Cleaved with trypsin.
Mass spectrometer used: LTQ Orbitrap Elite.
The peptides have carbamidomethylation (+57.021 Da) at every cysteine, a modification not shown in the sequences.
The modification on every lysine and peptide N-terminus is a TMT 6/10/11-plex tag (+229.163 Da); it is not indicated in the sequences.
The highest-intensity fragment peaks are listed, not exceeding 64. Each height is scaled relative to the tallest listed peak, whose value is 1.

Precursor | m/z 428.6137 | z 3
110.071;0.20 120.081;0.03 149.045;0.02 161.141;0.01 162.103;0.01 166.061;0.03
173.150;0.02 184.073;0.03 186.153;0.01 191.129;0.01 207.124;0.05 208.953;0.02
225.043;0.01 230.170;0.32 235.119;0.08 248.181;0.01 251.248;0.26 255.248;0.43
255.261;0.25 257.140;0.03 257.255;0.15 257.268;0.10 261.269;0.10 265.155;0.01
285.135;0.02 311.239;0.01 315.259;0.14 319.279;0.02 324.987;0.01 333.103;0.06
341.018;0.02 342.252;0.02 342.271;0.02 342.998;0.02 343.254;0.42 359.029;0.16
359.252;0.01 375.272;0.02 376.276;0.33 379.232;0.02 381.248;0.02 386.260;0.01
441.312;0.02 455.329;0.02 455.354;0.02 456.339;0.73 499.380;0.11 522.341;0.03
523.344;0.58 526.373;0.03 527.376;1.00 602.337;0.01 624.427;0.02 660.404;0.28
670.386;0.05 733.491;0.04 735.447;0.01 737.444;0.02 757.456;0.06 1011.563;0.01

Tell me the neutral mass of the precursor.
The expression (m/z − 1.00728) × 3 evaluates to 1282.819 Da.

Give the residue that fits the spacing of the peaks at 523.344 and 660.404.
Delta = 137.060; match: histidine (H) (residue mass 137.059).

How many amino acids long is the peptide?
7 residues.

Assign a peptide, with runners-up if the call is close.
LLAPHFK
P(correct): 0.99
Next best: none found

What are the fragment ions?
immonium H 110.071
immonium F 120.081
internal-PH-CO 207.124
cleaved tag 230.170
internal-PH 235.119
internal-HF-CO 257.140
internal-HF 285.135
a1 315.259
b1 343.254
y1-NH3 359.252
y1 376.276
y4^2 379.232
b5^2 381.248
b2 456.339
a3 499.380
y2 523.344
b3 527.376
b4 624.427
y3 660.404
y4 757.456